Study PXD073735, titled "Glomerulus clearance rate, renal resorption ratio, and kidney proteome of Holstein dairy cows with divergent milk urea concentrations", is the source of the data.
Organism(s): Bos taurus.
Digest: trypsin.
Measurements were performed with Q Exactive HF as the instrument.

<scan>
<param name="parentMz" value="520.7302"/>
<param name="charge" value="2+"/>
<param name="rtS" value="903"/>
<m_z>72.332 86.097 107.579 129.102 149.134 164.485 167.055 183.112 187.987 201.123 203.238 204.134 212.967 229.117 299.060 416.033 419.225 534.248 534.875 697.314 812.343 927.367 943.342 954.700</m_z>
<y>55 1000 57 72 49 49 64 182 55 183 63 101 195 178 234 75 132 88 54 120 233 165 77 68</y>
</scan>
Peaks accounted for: 204.13 (y2 +GK); 419.23 (y4 +SQ); 534.25 (y5 +D); 697.31 (y6 +Y); 812.34 (y7 +D); 927.37 (y8 +D); 229.12 (b2 +LD); 129.10 (y1-H2O); 201.12 (a2); 86.10 (Imm-L/I)
Proposed peptides:
- LDDYDSQGK [99%]
Mods: none
Calculated monoisotopic mass: 1039.4458 Da
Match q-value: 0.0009
Source protein: Gamma-glutamylaminecyclotransferase (GGACT, Q0VFX9)
Taxon: Bos taurus
Specificity: one end was not made by the enzyme
Order not fixed by the main ion series: S6-Q7, G8-K9